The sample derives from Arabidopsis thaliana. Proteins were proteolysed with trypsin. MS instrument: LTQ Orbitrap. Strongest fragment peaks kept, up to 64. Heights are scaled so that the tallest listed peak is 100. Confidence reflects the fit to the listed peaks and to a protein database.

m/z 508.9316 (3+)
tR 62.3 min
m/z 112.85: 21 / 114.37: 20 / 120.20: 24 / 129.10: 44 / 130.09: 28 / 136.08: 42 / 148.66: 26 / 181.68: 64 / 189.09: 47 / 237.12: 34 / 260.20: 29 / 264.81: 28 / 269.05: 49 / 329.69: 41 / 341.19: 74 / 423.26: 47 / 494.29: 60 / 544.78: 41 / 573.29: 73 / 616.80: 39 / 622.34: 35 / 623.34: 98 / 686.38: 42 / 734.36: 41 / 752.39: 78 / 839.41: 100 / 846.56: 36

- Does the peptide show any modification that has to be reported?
  The answer is no.

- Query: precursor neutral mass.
  1523.773 Da; that is (m/z − 1.00728) times 3.

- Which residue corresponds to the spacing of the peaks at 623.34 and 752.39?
  gap=129.05; residue=glutamate (E); residue mass=129.04

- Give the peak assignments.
  129.10  y1-H2O
130.09  y1-NH3
136.08  Y immonium
260.20  y2
423.26  y3
494.29  y4
573.29  b5
623.34  y5
686.38  b6
734.36  y6-H2O
752.39  y6
839.41  y7

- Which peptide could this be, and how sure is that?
  1. LKESDISEEAYIK 99%

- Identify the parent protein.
  SH3 domain-containing protein 1 (SH3P1, Q9C865), residues 176 to 188 (other genes whose proteins hold it: 3).

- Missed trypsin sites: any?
  Uncut after K2; total 1.

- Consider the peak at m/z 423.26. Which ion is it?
  Assignment for m/z 423.26: y3, i.e. the last 3 residues (YIK), charge 1+.